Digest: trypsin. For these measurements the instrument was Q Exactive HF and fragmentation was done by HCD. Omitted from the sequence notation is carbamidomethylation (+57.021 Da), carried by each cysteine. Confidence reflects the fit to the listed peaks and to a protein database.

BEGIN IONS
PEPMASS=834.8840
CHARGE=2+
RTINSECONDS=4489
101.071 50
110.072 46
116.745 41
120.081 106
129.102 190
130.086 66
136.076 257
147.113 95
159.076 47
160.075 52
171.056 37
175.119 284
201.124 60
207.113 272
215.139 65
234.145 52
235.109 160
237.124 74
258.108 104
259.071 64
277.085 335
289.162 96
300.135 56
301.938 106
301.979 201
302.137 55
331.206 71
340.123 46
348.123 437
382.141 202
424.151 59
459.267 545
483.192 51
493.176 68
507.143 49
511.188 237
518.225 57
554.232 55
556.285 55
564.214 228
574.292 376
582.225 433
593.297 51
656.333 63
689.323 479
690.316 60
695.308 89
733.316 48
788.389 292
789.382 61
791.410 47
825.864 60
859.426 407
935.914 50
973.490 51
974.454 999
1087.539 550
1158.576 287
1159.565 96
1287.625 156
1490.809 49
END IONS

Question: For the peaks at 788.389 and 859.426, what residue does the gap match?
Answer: Here the gap is 71.037, a match for alanine (A) with its residue mass of 71.037.

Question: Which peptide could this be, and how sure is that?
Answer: SFM(+15.99)EAIDAVDN(+0.98)GINR (very strong)

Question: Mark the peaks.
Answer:
mz,ion
974.454,y9
1087.539,y10
459.267,y4
689.323,y6
348.123,int M(+15.99)EA
582.225,b5
859.426,y8
574.292,y5
277.085,int M(+15.99)E
788.389,y7
1158.576,y11
175.119,y1
207.113,a2
511.188,b4
564.214,b5-H2O
382.141,b3
235.109,b2
1287.625,y12
120.081,imm(F)
289.162,y2
695.308,b6
493.176,b4-H2O
424.151,int FM(+15.99)E
518.225,b5-CH4SO
554.232,a5
483.192,a4

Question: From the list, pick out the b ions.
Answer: b2, b3, b4, b5 and b6.

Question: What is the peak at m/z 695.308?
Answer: The ion b6 accounts for m/z 695.308: the first 6 residues (SFMEAI), charge 1+.

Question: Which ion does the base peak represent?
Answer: The peak at m/z 974.454 is y9: the last 9 residues (DAVDNGINR), charge 1+.